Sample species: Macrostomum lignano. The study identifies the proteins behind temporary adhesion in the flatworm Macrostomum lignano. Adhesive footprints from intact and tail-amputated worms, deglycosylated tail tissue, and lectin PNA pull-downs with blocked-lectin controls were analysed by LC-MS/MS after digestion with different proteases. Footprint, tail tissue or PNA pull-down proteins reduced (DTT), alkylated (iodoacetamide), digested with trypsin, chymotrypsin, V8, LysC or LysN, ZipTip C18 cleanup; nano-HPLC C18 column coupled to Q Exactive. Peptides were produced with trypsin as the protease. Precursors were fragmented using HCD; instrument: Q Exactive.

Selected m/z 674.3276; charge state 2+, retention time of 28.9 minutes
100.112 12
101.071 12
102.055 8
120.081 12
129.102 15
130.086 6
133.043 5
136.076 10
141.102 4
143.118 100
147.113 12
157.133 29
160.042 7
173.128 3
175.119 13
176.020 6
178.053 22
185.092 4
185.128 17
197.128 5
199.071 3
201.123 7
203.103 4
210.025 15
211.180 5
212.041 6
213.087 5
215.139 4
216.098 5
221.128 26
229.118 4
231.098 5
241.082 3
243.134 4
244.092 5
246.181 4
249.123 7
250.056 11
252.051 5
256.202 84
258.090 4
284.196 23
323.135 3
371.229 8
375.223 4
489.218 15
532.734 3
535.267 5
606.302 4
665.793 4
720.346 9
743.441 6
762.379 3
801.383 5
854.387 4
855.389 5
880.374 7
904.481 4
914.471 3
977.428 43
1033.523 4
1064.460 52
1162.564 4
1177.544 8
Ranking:
#1 [Carbamidomethyl]-LLSPC[Carbamidomethyl]NASC[Carbamidomethyl]IR [probable, 85%]
Modified residues: carbamidomethylation on the N-terminus, carbamidomethylation on C5 and carbamidomethylation on C9
Bond coverage: 8 of 10
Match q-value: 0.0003
Observed mass: 1346.641 Da
Residues whose order the peaks leave open: S8-I10
Annotation: 175.12 y1, 535.27 y4, 606.30 y5, 720.35 y6, 880.37 y7, 977.43 y8, 489.22 y8(2+), 1064.46 y9, 532.73 y9(2+), 1177.54 y10, 284.20 b2, 371.23 b3, 143.12 a1, 256.20 a2, 173.13 internal LS-CO, 185.09 internal SP, 201.12 internal LS, 258.09 internal PC[Carbamidomethyl], 133.04 Imm-C(cam)